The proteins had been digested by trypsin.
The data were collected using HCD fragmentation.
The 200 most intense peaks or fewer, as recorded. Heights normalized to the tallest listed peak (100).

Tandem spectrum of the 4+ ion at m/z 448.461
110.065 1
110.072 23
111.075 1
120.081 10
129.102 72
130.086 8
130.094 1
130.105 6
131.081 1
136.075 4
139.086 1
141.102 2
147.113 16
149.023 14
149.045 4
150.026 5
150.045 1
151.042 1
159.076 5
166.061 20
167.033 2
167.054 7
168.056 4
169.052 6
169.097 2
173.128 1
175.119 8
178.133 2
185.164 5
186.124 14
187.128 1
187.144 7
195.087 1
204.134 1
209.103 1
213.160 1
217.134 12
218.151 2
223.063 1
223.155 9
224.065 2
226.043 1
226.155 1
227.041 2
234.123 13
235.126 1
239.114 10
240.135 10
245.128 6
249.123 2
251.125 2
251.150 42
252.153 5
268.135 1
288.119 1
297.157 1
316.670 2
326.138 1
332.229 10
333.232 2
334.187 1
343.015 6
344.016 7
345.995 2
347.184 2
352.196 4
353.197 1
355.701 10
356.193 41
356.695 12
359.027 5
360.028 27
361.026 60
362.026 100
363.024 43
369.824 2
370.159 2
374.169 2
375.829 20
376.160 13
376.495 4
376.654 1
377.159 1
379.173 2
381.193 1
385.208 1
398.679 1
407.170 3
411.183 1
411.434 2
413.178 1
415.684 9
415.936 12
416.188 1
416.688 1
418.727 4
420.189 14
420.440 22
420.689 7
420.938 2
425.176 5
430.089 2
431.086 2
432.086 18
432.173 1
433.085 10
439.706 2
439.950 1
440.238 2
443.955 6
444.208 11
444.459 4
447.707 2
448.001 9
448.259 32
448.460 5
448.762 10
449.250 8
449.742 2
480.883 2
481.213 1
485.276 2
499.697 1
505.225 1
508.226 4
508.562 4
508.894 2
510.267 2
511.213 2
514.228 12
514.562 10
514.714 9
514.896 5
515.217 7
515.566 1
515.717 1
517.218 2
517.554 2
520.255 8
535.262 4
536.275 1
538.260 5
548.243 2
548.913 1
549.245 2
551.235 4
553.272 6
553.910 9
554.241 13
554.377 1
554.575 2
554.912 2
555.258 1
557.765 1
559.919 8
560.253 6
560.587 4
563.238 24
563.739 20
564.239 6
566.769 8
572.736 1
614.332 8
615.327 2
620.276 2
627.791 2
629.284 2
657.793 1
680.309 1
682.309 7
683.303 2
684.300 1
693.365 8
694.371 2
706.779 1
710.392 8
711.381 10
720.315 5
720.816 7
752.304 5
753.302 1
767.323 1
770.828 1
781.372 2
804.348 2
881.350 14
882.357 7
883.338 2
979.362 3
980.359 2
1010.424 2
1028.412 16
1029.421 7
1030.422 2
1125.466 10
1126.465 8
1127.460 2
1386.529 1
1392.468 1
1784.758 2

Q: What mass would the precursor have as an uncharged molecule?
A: By the relation M = (m/z − 1.00728) × 4, M is 1789.815 Da.

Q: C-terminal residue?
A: Lysine, symbol K.

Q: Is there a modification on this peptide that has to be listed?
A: Affirmative: carbamidomethylation on C10, deamidation on N11 and carbamidomethylation on C13.

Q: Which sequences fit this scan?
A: IHTGEKPFEC(+57.02)N(+0.98)LC(+57.02)GK
Estimated probability: 99%

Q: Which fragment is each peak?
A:
y1-H2O: 129.102
b2: 251.150
y9^2+: 563.238
H immonium: 110.072
y14^4+ isotope: 420.440
y9^2+ isotope: 563.739
y8: 1028.412
y1: 147.113
y14^4+: 420.189
y2-H2O: 186.124
y7: 881.350
y9-H2O^2+: 554.241
y13^3+: 514.228
precursor-NH3^4+: 444.208
F immonium: 120.081
y13^3+ isotope: 514.562
y9: 1125.466
y8^2+: 514.714
a2: 223.155
y9 isotope: 1126.465
y1-NH3: 130.086
b9^2+: 520.255
y14^3+: 559.919
y8^2+ isotope: 515.217
y7 isotope: 882.357
y12^2+ isotope: 720.816
y14^4+ 2nd isotope: 420.689
y8 isotope: 1029.421
y14^3+ isotope: 560.253
precursor-H2O^4+: 443.955
y1-H2O isotope: 130.105
y9^2+ 2nd isotope: 564.239
y13^3+ 2nd isotope: 514.896
b5: 538.260
y12^2+: 720.315
b2 isotope: 252.153
HTGE internal: 425.176
y6: 752.304
precursor^4+: 448.460
precursor-NH3^4+ isotope: 444.459
y14^3+ 2nd isotope: 560.587
b3: 352.196
b14^3+ isotope: 549.245
PFE internal: 374.169
a5: 510.267
y9 2nd isotope: 1127.460
y8 2nd isotope: 1030.422
y14^4+ 3rd isotope: 420.938
y2-H2O isotope: 187.128
y8^2+ 2nd isotope: 515.717
y6 isotope: 753.302
y6^2+: 376.654
y13^2+: 770.828
b11^2+: 657.793
b14^3+: 548.913
TGE internal: 288.119
y7-H2O^2+: 432.173
b3-H2O: 334.187
b3 isotope: 353.197
y6^2+ isotope: 377.159
y2: 204.134
H immonium isotope: 111.075